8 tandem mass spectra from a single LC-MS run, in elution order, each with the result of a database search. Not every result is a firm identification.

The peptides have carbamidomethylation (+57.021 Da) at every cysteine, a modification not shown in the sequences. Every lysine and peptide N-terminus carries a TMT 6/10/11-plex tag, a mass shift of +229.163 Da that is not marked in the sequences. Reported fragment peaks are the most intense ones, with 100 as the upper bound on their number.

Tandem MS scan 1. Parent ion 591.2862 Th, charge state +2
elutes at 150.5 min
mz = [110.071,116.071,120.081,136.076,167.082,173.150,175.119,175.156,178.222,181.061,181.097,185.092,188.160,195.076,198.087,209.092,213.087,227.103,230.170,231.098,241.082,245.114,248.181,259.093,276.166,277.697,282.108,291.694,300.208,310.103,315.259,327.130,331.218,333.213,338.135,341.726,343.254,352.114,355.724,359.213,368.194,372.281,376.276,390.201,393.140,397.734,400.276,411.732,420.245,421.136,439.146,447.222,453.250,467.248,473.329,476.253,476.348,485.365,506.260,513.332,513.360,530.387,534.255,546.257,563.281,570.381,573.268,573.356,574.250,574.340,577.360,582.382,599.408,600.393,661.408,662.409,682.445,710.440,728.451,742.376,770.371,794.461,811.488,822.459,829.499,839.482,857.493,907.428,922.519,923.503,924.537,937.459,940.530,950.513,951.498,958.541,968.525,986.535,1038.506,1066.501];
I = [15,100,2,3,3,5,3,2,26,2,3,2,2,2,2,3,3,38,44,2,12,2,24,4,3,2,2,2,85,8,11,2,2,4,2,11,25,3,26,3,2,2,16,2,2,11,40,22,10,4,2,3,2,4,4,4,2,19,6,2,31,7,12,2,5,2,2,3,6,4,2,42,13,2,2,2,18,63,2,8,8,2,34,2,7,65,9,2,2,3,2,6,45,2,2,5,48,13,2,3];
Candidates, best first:
* LGLS[Phospho]QEEP | high
Backbone bonds with an ion: 5 of 7
Ions assigned: 116.071 y1+, 245.114 y2+, 343.254 b1+, 400.276 b2+, 513.360 b3+, 937.459 b6+, 1066.501 b7+, 227.103 y2-H2O+, 582.382 b4-H3PO4+, 710.440 b5-H3PO4+, 839.482 b6-H3PO4+, 968.525 b7-H3PO4+, 315.259 a1+, 372.281 a2+, 485.365 a3+, 1038.506 a7+, 231.098 int EE-CO, 241.082 int EE-H2O, 259.093 int EE, 230.170 intact tag

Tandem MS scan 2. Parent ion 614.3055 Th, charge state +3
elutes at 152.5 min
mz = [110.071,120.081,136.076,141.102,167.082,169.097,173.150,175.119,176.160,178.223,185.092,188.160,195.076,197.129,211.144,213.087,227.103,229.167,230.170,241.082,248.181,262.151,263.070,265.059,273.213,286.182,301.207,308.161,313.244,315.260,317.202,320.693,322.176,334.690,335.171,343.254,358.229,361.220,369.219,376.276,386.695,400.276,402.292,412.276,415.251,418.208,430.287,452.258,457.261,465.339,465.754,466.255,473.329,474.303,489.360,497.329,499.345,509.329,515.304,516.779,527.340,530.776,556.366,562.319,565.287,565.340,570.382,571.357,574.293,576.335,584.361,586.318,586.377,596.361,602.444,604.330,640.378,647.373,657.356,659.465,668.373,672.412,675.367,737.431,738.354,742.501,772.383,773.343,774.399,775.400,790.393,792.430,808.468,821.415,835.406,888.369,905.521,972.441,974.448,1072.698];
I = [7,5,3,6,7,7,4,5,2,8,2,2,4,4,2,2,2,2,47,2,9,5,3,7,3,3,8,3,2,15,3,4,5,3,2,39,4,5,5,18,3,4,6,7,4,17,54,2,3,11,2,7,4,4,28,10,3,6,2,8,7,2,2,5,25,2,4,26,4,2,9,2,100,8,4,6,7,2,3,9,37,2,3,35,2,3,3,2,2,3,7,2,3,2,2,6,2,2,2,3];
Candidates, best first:
* ASS[Phospho]FADM[Oxidation]M[Oxidation]GILK | low
* AS[Phospho]SFADM[Oxidation]M[Oxidation]GILK | very low
The fragments leave the site open.
Ions assigned (top candidate): 376.276 y1+, 489.360 y2+, 602.444 y3+, 659.465 y4+, 301.207 b1+, 773.343 b5+, 888.369 b6+, 742.501 y5-CH4SO+, 457.261 b3-H3PO4+, 604.330 b4-H3PO4+, 675.367 b5-H3PO4+, 790.393 b6-H3PO4+, 273.213 a1+, 120.081 immonium F, 230.170 intact tag

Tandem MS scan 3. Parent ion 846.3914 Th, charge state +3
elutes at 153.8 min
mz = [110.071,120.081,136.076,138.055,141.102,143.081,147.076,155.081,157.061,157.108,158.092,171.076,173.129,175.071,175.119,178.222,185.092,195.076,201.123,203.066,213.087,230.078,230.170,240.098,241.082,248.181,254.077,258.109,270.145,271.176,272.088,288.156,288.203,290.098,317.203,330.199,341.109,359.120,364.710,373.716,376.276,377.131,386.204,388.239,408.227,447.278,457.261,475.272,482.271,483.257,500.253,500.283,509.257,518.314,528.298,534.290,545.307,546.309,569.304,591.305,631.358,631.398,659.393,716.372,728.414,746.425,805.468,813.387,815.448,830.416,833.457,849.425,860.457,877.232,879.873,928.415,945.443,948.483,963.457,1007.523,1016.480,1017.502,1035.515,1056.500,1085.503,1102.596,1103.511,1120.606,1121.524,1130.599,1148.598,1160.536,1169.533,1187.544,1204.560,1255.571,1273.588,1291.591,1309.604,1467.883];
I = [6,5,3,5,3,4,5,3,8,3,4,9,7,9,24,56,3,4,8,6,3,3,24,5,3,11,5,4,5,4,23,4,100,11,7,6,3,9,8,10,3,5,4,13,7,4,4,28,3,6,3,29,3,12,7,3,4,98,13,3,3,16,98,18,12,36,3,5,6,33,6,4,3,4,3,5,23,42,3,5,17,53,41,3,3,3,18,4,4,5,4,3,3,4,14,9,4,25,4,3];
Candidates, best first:
* SASAISSDSISTSADNFS[Phospho]PDLR | high
Backbone bonds with an ion: 13 of 21
Ions assigned: 175.119 y1+, 288.203 y2+, 500.283 y4+, 317.203 b1+, 388.239 b2+, 475.272 b3+, 546.309 b4+, 659.393 b5+, 746.425 b6+, 833.457 b7+, 948.483 b8+, 1035.515 b9+, 1148.598 b10+, 157.108 y1-H2O+, 158.092 y1-NH3+, 271.176 y2-NH3+, 386.204 y3-NH3+, 482.271 y4-H2O+, 483.257 y4-NH3+, 569.304 y5-H3PO4+, 716.372 y6-H3PO4+, 830.416 y7-H3PO4+, 945.443 y8-H3PO4+, 1016.480 y9-H3PO4+, 1103.511 y10-H3PO4+, 1204.560 y11-H3PO4+, 1291.591 y12-H3PO4+, 457.261 b3-H2O+, 528.298 b4-H2O+, 728.414 b6-H2O+, 815.448 b7-H2O+, 1017.502 b9-H2O+, 1130.599 b10-H2O+, 447.278 a3+, 518.314 a4+, 631.398 a5+, 1007.523 a9+, 1120.606 a10+, 147.076 int SS-CO, 157.061 int SS-H2O, 173.129 int IS-CO, 175.071 int SS, 185.092 int PD-CO, 201.123 int IS, 203.066 int SD, 213.087 int PD, 230.078 int DN, 270.145 int ISS-H2O, 272.088 int SSD-H2O, 288.156 int ISS, 290.098 int SSD, 377.131 int SSDS, 120.081 immonium F, 230.170 intact tag

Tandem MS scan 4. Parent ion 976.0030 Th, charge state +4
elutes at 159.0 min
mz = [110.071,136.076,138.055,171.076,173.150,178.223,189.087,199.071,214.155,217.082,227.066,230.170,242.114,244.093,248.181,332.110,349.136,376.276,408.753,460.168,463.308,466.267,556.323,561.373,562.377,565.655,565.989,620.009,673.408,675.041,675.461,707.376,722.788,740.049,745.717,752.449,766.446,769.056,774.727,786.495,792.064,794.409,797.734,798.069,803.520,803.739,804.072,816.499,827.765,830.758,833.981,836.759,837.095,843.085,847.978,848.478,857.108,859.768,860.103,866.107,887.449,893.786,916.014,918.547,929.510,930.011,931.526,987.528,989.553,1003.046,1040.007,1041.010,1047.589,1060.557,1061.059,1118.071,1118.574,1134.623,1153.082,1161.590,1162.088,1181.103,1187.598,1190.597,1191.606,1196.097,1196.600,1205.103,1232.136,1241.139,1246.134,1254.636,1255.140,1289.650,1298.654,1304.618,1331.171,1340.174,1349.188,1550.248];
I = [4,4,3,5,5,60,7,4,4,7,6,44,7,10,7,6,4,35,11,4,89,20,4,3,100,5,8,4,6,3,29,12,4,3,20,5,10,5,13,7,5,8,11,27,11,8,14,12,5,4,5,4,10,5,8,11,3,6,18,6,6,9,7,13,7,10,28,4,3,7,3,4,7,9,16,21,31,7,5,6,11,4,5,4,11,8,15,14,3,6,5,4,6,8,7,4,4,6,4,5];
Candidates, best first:
* NKDDGKWYYFDDSSVSTASEDQIVSK | high
Backbone bonds with an ion: 20 of 25
Ions assigned: 376.276 y1+, 463.308 y2+, 562.377 y3+, 675.461 y4+, 803.520 y5+, 918.547 y6+, 1047.589 y7+, 1134.623 y8+, 816.499 b3+, 408.753 b3++, 931.526 b4+, 466.267 b4++, 673.408 b6++, 766.446 b7++, 847.978 b8++, 565.655 b8+++, 929.510 b9++, 620.009 b9+++, 1003.046 b10++, 1060.557 b11++, 707.376 b11+++, 1118.071 b12++, 745.717 b12+++, 1161.590 b13++, 774.727 b13+++, 1205.103 b14++, 803.739 b14+++, 1254.636 b15++, 836.759 b15+++, 786.495 y5-NH3+, 1153.082 b13-NH3++, 1196.097 b14-H2O++, 1196.600 b14-NH3++, 1246.134 b15-NH3++, 1289.650 b16-NH3++, 1340.174 b17-NH3++, 171.076 int ST-H2O, 189.087 int ST, 199.071 int SE-H2O, 217.082 int SE, 244.093 int DQ, 332.110 int SED, 460.168 int SEDQ, 136.076 immonium Y, 230.170 intact tag, 565.989 b8+++ 13C, 804.072 b14+++ 13C, 837.095 b15+++ 13C, 848.478 b8++ 13C, 930.011 b9++ 13C, 1061.059 b11++ 13C, 1118.574 b12++ 13C, 1162.088 b13++ 13C, 1255.140 b15++ 13C

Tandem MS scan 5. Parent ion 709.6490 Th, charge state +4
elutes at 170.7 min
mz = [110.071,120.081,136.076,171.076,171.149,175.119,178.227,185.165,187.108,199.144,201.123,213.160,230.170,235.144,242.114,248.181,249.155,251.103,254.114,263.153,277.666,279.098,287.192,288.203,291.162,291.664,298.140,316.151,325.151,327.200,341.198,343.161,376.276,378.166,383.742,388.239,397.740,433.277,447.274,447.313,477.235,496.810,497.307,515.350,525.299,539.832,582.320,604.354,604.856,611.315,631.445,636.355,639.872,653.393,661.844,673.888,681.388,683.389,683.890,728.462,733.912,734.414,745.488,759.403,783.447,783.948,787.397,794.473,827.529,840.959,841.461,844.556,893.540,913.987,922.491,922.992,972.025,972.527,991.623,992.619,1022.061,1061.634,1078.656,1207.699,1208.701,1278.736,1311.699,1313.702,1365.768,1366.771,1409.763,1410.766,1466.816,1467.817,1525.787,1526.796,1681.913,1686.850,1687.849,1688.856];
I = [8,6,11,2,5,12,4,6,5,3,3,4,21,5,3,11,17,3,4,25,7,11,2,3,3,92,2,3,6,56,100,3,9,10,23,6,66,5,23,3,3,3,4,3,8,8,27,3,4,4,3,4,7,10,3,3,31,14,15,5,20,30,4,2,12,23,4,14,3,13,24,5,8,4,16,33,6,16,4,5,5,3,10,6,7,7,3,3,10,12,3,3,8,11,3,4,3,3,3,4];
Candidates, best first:
* GTHGVIVVYDVTSAESFVNVKR | high
Backbone bonds with an ion: 20 of 21
Ions assigned: 175.119 y1+, 631.445 y3+, 745.488 y4+, 844.556 y5+, 991.623 y6+, 1078.656 y7+, 539.832 y7++, 1207.699 y8+, 604.354 y8++, 1278.736 y9+, 639.872 y9++, 1365.768 y10+, 683.389 y10++, 1466.816 y11+, 733.912 y11++, 783.447 y12++, 840.959 y13++, 922.491 y14++, 972.025 y15++, 287.192 b1+, 388.239 b2+, 525.299 b3+, 263.153 b3++, 582.320 b4+, 291.664 b4++, 681.388 b5+, 341.198 b5++, 794.473 b6+, 397.740 b6++, 893.540 b7+, 447.274 b7++, 992.619 b8+, 496.810 b8++, 922.992 b16++, 515.350 y2-NH3+, 728.462 y4-NH3+, 827.529 y5-NH3+, 1061.634 y7-NH3+, 913.987 b16-H2O++, 497.307 a3+, 653.393 a5+, 171.149 int VV-CO, 185.165 int VI-CO, 199.144 int VV, 201.123 int VT, 213.160 int VI, 251.103 int YD-CO, 279.098 int YD, 298.140 int DVT-H2O, 316.151 int DVT, 378.166 int VYD, 477.235 int VVYD, 110.071 immonium H, 120.081 immonium F, 136.076 immonium Y, 230.170 intact tag, 604.856 y8++ 13C, 683.890 y10++ 13C, 734.414 y11++ 13C, 783.948 y12++ 13C, 841.461 y13++ 13C, 1208.701 y8+ 13C, 1366.771 y10+ 13C, 1467.817 y11+ 13C

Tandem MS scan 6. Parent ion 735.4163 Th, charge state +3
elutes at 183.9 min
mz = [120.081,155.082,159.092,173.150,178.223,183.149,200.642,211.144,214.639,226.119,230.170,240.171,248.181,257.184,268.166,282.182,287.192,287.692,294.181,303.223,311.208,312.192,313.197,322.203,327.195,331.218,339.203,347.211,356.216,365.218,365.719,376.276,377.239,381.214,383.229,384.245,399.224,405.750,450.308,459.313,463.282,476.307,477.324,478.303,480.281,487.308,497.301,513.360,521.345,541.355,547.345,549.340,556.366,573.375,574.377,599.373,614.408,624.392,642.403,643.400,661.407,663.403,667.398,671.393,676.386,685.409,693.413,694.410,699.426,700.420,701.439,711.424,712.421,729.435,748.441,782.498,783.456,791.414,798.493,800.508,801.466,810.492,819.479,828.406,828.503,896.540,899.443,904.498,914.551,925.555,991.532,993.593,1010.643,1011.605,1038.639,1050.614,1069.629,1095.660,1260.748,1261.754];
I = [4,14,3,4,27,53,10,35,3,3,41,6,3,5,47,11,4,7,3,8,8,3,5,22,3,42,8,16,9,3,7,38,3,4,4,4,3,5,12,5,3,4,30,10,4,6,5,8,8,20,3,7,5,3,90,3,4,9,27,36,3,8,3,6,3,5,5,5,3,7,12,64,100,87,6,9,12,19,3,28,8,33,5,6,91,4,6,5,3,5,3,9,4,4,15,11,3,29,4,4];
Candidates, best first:
* TPITSVPLGPLASS[Phospho]PTK | fairly high
Backbone bonds with an ion: 13 of 16
Ions assigned: 376.276 y1+, 477.324 y2+, 574.377 y3+, 287.692 y3++, 828.406 y5+, 899.443 y6+, 331.218 b1+, 541.355 b3+, 642.403 b4+, 729.435 b5+, 828.503 b6+, 925.555 b7+, 1038.639 b8+, 1095.660 b9+, 459.313 y2-H2O+, 556.366 y3-H2O+, 643.400 y4-H3PO4+, 322.203 y4-H3PO4++, 365.719 y5-H3PO4++, 801.466 y6-H3PO4+, 914.551 y7-H3PO4+, 1011.605 y8-H3PO4+, 783.456 y14-H3PO4++, 624.392 b4-H2O+, 711.424 b5-H2O+, 810.492 b6-H2O+, 303.223 a1+, 513.360 a3+, 614.408 a4+, 701.439 a5+, 800.508 a6+, 1010.643 a8+, 155.082 int GP, 183.149 int PI-CO, 211.144 int PI, 268.166 int PLG, 282.182 int PLA, 294.181 int PIT-H2O, 312.192 int PIT, 339.203 int GPLA, 365.218 int PLGP, 399.224 int PITS, 478.303 int PLGPL, 549.340 int PLGPLA, 230.170 intact tag

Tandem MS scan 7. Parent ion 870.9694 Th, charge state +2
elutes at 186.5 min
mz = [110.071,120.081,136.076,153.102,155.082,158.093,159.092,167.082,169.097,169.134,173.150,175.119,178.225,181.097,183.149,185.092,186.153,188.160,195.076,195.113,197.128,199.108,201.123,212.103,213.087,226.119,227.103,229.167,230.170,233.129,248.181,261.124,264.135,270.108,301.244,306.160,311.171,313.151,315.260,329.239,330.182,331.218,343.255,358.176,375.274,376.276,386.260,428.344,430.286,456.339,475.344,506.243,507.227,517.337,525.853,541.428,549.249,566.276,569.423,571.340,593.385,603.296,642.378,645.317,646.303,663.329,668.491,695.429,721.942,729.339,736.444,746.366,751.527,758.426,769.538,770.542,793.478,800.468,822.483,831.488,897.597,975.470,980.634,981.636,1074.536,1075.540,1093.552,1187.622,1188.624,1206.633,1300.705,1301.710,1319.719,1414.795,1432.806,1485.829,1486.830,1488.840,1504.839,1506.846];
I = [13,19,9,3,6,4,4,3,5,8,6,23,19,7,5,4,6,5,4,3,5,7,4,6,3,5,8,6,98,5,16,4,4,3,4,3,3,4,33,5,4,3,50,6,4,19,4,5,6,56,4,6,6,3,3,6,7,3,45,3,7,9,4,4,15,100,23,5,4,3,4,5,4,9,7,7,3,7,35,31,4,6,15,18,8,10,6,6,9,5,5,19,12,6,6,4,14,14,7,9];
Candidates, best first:
* ILIVTQT[Phospho]PPYMR | high
Backbone bonds with an ion: 10 of 11
Ions assigned: 175.119 y1+, 306.160 y2+, 566.276 y4+, 663.329 y5+, 343.255 b1+, 456.339 b2+, 569.423 b3+, 668.491 b4+, 769.538 b5+, 897.597 b6+, 158.093 y1-NH3+, 549.249 y4-NH3+, 646.303 y5-NH3+, 746.366 y6-H3PO4+, 975.470 y8-H3PO4+, 1074.536 y9-H3PO4+, 1187.622 y10-H3PO4+, 1300.705 y11-H3PO4+, 751.527 b5-H2O+, 980.634 b7-H3PO4+, 315.260 a1+, 428.344 a2+, 541.428 a3+, 195.113 int PP, 201.123 int VT, 233.129 int PY-CO, 261.124 int PY, 358.176 int PPY, 136.076 immonium Y, 230.170 intact tag, 981.636 b7-H3PO4+ 13C, 1075.540 y9-H3PO4+ 13C

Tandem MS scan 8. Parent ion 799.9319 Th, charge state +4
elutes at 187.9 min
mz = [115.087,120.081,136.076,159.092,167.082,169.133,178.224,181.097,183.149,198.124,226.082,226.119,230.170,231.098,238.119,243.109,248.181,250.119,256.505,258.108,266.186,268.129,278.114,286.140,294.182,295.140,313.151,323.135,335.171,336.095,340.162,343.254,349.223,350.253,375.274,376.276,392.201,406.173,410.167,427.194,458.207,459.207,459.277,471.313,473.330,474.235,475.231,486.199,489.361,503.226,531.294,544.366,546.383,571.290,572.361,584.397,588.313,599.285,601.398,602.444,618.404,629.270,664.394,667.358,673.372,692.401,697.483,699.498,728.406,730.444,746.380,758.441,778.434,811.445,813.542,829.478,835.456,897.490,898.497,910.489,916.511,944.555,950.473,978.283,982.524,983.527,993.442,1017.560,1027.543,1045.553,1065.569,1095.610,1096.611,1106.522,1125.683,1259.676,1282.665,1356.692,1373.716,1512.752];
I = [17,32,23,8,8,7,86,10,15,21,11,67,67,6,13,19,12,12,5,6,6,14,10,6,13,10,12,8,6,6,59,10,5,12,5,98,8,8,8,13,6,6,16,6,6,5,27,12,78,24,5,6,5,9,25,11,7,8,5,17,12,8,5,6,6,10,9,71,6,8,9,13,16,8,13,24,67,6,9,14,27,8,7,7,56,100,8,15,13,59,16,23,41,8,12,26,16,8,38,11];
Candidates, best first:
* TQLWASEPGT[Phospho]PPVPTSLPSQNPILK | fairly high
* TQLWASEPGTPPVPTS[Phospho]LPSQNPILK | very low
The fragments leave the site open.
Backbone bonds with an ion: 12 of 24
Ions assigned (top candidate): 376.276 y1+, 489.361 y2+, 602.444 y3+, 699.498 y4+, 350.253 y4++, 813.542 y5+, 1125.683 y8+, 459.277 b2+, 572.361 b3+, 758.441 b4+, 829.478 b5+, 916.511 b6+, 1045.553 b7+, 898.497 b6-H2O+, 1027.543 b7-H2O+, 1282.665 b10-H3PO4+, 544.366 a3+, 730.444 a4+, 1017.560 a7+, 268.129 int PTS-H2O, 286.140 int PTS, 294.182 int PPV, 295.140 int PSQ-H2O, 313.151 int PSQ, 336.095 int PGT[Phospho], 340.162 int QNP, 427.194 int PSQN, 629.270 int PGT[Phospho]PPV, 159.092 immonium W, 230.170 intact tag

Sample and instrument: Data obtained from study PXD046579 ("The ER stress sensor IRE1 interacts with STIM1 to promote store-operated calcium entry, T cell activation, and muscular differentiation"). The sample material stems from Mus musculus. Lysis, trypsin digestion, TMT labelling, pooling, Fe-NTA phosphopeptide enrichment; nanoLC C18 180 min gradient on Orbitrap Fusion Lumos, DDA with HCD MS2 in Orbitrap. Experimental condition: strain: mouse embryonic fibroblasts; material: cells; medium: 25 mM glucose medium; extract: Fe-NTA phosphopeptide enrichment; mixed genotypes: IRE1 knockout and IRE1 knockout with IRE1-HA re-expression. The digesting enzyme was trypsin. Recorded with HCD fragmentation (instrument: Orbitrap Fusion Lumos).